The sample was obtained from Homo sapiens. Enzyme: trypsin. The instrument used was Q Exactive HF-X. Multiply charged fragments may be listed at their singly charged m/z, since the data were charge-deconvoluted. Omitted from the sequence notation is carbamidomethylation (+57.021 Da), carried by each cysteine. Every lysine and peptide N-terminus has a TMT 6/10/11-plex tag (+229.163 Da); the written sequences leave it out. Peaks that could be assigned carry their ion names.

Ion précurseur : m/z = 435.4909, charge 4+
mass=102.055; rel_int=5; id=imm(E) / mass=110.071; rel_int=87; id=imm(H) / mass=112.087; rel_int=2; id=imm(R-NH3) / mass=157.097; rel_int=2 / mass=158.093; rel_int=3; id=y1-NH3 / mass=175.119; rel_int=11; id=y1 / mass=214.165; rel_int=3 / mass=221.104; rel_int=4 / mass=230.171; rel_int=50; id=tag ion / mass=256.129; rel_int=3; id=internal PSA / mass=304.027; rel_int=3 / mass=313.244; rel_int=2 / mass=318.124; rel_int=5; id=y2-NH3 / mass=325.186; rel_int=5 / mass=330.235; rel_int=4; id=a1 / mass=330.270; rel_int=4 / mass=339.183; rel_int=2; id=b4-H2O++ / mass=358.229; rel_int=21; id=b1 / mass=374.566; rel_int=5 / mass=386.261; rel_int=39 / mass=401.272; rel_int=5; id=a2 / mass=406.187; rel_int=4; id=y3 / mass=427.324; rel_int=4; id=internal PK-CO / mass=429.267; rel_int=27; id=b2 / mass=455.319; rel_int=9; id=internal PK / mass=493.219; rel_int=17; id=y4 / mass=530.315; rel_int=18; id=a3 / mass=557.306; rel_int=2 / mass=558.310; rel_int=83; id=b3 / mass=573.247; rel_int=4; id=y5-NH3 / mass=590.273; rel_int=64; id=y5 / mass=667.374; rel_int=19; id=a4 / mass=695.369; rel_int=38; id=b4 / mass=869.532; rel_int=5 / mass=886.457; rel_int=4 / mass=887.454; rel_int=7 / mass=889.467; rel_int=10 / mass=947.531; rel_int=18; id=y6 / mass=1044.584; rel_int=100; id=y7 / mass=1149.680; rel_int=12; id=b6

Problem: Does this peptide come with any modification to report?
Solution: Nope.

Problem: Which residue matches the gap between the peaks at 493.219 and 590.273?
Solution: Gap 97.054: proline (P), residue mass 97.053.

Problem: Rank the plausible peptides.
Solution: QAEHPKPSACR
Probability: 99%

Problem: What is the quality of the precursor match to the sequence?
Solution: The calculated value is m/z 435.4910, and the resulting error is -0.3 ppm.

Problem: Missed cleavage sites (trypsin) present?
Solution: Missed sites: 0.